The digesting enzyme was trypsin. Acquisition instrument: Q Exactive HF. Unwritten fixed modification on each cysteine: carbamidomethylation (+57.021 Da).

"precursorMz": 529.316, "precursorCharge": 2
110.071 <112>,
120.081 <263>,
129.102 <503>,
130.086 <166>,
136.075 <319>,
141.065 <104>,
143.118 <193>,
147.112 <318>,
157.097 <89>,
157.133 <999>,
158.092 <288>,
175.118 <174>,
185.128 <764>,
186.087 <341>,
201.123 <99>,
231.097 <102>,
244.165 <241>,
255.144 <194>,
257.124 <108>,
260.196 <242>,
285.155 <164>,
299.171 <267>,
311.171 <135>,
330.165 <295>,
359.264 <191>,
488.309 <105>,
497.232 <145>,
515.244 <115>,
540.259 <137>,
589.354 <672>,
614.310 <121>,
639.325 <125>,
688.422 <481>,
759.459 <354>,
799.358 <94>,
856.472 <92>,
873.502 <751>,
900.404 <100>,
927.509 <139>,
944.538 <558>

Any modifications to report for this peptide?
None to report.

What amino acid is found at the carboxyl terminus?
K (lysine).

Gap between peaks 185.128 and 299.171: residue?
The match is asparagine (N): gap 114.043, residue mass 114.043.

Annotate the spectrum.
147.112 (y_1 +K) | 260.196 (y_2 +I) | 359.264 (y_3 +V) | 488.309 (y_4 +E) | 589.354 (y_5 +T) | 688.422 (y_6 +V) | 759.459 (y_7 +A) | 873.502 (y_8 +N) | 944.538 (y_9 +A) | 185.128 (b_2 +IA) | 299.171 (b_3 +N) | 129.102 (y_1-H2O) | 130.086 (y_1-NH3) | 856.472 (y_8-NH3) | 927.509 (y_9-NH3) | 157.133 (a_2) | 158.092 (internal-AN-CO) | 186.087 (internal-AN) | 201.123 (internal-VT) | 231.097 (internal-TE) | 257.124 (internal-ANA) | 285.155 (internal-NAV) | 330.165 (internal-VTE)

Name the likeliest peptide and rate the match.
1) IANAVTEVIK (prob. 0.99)

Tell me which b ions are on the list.
b2 and b3.

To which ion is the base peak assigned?
m/z 157.133 = a_2; the first 2 residues (IA), charge 1+, minus CO.

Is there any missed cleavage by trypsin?
Count: 0.

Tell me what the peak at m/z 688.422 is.
mz=688.422; ion=y_6; description=the last 6 residues (VTEVIK), charge 1+